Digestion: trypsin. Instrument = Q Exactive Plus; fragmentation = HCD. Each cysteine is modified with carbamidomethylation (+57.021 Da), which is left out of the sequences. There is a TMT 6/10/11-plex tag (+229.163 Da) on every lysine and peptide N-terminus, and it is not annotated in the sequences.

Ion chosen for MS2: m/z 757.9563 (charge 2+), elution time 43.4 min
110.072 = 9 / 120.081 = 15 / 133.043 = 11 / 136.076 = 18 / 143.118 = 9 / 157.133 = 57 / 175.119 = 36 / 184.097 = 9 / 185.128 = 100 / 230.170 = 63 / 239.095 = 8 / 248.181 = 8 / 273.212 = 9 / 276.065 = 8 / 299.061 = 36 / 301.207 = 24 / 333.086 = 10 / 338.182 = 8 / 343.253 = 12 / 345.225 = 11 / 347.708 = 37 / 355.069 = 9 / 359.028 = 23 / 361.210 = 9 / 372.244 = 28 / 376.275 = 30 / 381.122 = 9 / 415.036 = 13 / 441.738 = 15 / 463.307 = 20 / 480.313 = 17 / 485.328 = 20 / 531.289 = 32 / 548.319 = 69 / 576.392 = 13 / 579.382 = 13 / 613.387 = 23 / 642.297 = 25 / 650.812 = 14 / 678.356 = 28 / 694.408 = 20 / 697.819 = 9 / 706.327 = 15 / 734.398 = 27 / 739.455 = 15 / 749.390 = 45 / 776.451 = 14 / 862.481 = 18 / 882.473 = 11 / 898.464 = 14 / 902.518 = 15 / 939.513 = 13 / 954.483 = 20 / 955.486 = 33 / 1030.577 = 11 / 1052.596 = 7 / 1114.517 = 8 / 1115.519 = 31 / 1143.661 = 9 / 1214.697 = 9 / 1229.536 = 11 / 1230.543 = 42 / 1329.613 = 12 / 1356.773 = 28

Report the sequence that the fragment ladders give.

The precursor appears at m/z 757.9563 with charge 2+; its neutral mass is 1513.898 Da.

y ions read from the C-terminal end; the starting point is water plus a proton (19.018):
y1 376.275: +357.257 = K(+229.16)
y2 463.307: +87.032 = S
y3 576.392: +113.085 = L/I
y4 739.455: +163.063 = Y
y5 902.518: +163.063 = Y
y6 1030.577: +128.059 = Q
y7 1143.661: +113.084 = L/I
y8 1214.697: +71.036 = A
Subtracting the last y ion from MH+: 300.21 = A with the terminal +229.16

b-ion ladder, read starting at the N-terminus, from a single proton (1.007):
b1 301.207: +300.200 = A with the terminal +229.16
b2 372.244: +71.037 = A
b3 485.328: +113.084 = L/I
b4 613.387: +128.059 = Q
b5 776.451: +163.064 = Y
b6 939.513: +163.062 = Y
b7 1052.596: +113.083 = L/I
Interval from the last b ion to the full peptide (MH+ less H2O): 444.30 = a gap that may be K(+229.16) + S (this step gives no order)

For the matched peptide, AALQYYLSK, the calculated mass is 1513.891 Da. The ladders do not distinguish L from I.

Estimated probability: 0.99
Annotation:
136.076	Imm-Y
230.170	intact tag
273.212	a1
301.207	b1
372.244	b2
376.275	y1
463.307	y2
485.328	b3
576.392	y3
613.387	b4
739.455	y4
776.451	b5
902.518	y5
939.513	b6
1030.577	y6
1052.596	b7
1143.661	y7
1214.697	y8